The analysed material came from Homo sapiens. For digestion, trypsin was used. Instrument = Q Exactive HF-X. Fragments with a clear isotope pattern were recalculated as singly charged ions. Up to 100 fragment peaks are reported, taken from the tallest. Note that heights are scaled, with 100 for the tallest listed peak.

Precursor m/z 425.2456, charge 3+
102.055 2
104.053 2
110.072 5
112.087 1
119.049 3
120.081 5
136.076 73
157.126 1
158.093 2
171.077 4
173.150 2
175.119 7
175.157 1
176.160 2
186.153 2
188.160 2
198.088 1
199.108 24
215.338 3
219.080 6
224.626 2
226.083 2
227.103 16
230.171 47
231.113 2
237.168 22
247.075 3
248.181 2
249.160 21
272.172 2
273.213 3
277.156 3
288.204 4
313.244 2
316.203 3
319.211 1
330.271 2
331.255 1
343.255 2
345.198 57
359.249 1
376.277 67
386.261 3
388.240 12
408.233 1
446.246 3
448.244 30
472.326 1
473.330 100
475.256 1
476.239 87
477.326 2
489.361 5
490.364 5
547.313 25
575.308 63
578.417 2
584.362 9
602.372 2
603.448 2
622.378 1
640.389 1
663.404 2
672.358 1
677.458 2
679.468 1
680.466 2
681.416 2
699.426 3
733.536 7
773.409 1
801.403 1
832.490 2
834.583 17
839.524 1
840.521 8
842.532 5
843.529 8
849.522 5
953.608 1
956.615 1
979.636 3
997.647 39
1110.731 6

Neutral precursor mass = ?
With 1.00728 as the proton mass, (m/z − 1.00728) × 3 = 1272.715 Da.

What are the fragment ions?
376.277: y1 | 473.330: y2 | 237.168: y2²⁺ | 602.372: y3 | 699.426: y4 | 345.198: b1 | 476.239: b2 | 575.308: b3 | 672.358: b4 | 801.403: b5 | 359.249: y1-NH3 | 584.362: y3-H2O | 681.416: y4-H2O | 448.244: a2 | 547.313: a3 | 773.409: a5 | 199.108: internal PE-CO | 227.103: internal PE | 102.055: Imm-E | 104.053: Imm-M | 230.171: intact tag

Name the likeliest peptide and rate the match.
(+229.16)-DMVPEPK(+229.16) [99%]

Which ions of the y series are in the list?
y1, y2, y3 and y4.

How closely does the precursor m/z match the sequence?
The theoretical m/z is 425.2457, which gives an error of -0.3 ppm.

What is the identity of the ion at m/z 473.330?
m/z 473.330 is labelled y2, which refers to the last 2 residues (PK), charge 1+.

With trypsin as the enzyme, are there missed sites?
No, none.